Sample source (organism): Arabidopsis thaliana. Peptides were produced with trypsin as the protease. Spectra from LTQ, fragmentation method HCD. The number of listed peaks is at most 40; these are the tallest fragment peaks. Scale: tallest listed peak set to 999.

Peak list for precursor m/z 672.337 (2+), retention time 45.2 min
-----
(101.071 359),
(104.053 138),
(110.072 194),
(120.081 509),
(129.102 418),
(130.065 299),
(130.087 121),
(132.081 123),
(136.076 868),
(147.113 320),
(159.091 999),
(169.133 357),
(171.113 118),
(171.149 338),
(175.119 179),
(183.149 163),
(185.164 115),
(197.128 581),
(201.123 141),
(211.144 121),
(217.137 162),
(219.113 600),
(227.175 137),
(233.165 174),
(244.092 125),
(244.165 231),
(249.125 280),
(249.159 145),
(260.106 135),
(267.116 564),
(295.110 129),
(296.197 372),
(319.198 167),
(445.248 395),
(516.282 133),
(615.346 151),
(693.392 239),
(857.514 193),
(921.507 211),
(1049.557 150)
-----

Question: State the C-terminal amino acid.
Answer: Lysine (K).

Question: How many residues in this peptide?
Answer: 11 residues in total.

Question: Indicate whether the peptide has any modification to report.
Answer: No.

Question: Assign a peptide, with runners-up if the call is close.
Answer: YMQDIFNITAK
Posterior probability: 0.99

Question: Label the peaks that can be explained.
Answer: {"y1 +K": 147.11, "y3 +TA": 319.20, "y6 +FNI": 693.39, "y8 +DI": 921.51, "y9 +Q": 1049.56, "b2 +YM": 295.11, "y1-H2O": 129.10, "y1-NH3": 130.09, "y2-NH3": 201.12, "y9-H2O²⁺": 516.28, "a2": 267.12, "immonium Q": 101.07, "immonium M": 104.05, "immonium F": 120.08, "immonium Y": 136.08}